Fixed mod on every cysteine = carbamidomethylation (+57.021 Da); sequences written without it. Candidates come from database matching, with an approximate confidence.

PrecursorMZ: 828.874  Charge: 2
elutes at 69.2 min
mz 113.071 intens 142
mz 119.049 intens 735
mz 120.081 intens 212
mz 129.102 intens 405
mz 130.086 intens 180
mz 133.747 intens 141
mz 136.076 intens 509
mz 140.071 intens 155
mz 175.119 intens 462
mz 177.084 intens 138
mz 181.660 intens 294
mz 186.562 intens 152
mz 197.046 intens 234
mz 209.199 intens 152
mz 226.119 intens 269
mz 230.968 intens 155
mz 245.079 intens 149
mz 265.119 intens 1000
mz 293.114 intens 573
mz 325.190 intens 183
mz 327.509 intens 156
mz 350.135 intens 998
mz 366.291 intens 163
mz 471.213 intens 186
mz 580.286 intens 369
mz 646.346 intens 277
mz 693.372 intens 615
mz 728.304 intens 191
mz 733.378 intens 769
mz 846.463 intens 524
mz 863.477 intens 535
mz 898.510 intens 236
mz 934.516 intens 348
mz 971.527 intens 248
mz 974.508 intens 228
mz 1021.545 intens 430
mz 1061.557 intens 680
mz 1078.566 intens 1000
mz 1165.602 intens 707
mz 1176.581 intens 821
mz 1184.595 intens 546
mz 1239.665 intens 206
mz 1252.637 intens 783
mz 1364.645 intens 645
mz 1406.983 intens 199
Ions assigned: 646.346 (y6); 733.378 (y7); 846.463 (y8); 974.508 (y9); 1061.557 (y10); 1176.581 (y11); 1364.645 (y13); 293.114 (b2); 350.135 (b3); 129.102 (y1-H2O); 130.086 (y1-NH3); 580.286 (y11-NH3(2+)); 265.119 (a2); 245.079 (int(DE)); 136.076 (imm Y)
Potential peptides: {"YEGMDSQLSADELAK": "near certain, 99%"}
Elemental formula: C69H109N17O28S; Explained intensity: 45%; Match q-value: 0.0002; Protein match: Uncharacterized protein (Rv1894c, O07738); Precursor neutral mass: 1655.733 Da; Residues whose order the peaks leave open: Y1-E2, A10-K15

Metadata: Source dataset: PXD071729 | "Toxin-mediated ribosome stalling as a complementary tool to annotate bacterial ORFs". In terms of species, the sample is from Mycobacterium tuberculosis H37Rv. Peptides were generated by digestion with trypsin. What were the spectra measured on? Orbitrap Eclipse.